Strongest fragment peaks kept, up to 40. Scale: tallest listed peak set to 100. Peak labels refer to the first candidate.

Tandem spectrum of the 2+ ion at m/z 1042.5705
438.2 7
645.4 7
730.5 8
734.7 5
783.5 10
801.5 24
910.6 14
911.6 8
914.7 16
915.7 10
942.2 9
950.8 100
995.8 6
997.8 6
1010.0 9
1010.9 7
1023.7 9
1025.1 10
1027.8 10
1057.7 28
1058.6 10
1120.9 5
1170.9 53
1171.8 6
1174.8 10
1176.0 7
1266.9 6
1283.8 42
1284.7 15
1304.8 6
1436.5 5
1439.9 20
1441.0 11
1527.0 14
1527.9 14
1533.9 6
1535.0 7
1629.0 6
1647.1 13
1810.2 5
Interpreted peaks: y3 at 438.2 | y7 at 910.6 | y8 at 1057.7 | y9 at 1170.9 | y10 at 1283.8 | y12 at 1439.9 | y13 at 1527.0 | y16²⁺ at 950.8 | b6 at 645.4 | b8 at 801.5 | b9 at 914.7 | b10 at 1027.8 | b11 at 1174.8 | b14 at 1533.9 | b15 at 1647.1 | b16 at 1810.2 | y10-NH3 at 1266.9 | b8-H2O at 783.5 | b15-H2O at 1629.0 | y7 13C at 911.6 | b9 13C at 915.7 | y8 13C at 1058.6 | y9 13C at 1171.8 | b11 13C at 1176.0 | y10 13C at 1284.7 | y12 13C at 1441.0 | y13 13C at 1527.9 | b14 13C at 1535.0
Best hit: ALPYLSGVILFEETLYQK (confidence 99%)
Molecular formula: C100H154N20O28; Calculated monoisotopic mass: 2083.1241 Da; Error: +1.1 ppm; Intensity explained: 85%; Cleavages seen: 10 of 17; Precursor neutral mass: 2083.126 Da

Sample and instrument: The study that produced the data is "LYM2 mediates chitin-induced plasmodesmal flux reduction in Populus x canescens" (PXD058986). The analysed material came from Populus tremula x Populus alba. Conditions of this sample: strain: INRA 717-1B4; material: leaf; extract: chitin bead affinity pull-down, SDS-PAGE gel slice in-gel tryptic digest. Digestion was done with trypsin. Acquired on LTQ Orbitrap Velos. Expect fragment mass errors of up to 0.5 m/z.